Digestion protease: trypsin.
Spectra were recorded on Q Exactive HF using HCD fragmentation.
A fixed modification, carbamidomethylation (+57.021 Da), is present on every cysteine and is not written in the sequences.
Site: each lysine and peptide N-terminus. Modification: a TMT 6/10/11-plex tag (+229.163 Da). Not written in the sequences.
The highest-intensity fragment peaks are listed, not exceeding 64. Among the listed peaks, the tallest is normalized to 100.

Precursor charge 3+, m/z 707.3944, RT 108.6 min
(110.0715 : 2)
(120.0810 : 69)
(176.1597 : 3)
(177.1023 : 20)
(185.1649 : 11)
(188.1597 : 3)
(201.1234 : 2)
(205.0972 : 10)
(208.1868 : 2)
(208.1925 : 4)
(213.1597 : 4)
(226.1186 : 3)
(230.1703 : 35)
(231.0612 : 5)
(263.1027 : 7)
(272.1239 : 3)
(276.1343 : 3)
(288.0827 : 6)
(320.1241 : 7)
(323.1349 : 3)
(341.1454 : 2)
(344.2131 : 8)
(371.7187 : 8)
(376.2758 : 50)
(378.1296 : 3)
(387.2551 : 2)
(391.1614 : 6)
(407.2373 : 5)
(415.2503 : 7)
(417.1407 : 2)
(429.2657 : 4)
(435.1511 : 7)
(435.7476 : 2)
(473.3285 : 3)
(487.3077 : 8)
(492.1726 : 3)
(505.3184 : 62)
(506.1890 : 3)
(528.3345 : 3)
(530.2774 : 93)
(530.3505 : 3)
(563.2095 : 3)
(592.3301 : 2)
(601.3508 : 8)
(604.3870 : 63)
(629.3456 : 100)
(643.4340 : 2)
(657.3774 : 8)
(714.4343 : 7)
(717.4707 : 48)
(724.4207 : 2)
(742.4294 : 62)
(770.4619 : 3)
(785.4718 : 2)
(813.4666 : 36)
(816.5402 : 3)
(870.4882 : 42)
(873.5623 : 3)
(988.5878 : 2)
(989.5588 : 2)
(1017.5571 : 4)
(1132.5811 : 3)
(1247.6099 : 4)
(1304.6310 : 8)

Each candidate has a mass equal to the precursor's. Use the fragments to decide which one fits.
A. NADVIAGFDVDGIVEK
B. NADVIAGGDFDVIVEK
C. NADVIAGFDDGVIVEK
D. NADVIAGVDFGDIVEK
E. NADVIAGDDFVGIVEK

Answer: C, NADVIAGFDDGVIVEK. A count of matched b and y ions gives 14 for A, 13 for B, 18 for C, 11 for D and 13 for E.

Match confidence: 0.99
Assignments:
  120.08 immonium F
  177.10 int GF-CO
  185.16 int VI-CO
  205.10 int GF
  213.16 int VI
  230.17 cleaved tag
  231.06 int DD
  263.10 int FD
  272.12 int DGV
  276.13 int AGF
  288.08 int DDG
  320.12 int GFD
  344.21 b1
  376.28 y1
  378.13 int FDD
  387.26 a2
  391.16 int AGFD
  415.25 b2
  435.15 int GFDD
  487.31 y2-H2O
  505.32 y2
  530.28 b3
  601.35 a4
  604.39 y3
  629.35 b4
  714.43 a5
  717.47 y4
  724.42 b5-H2O
  742.43 b5
  785.47 a6
  813.47 b6
  816.54 y5
  870.49 b7
  873.56 y6
  988.59 y7
  989.56 a8
  1017.56 b8
  1132.58 b9
  1247.61 b10
  1304.63 b11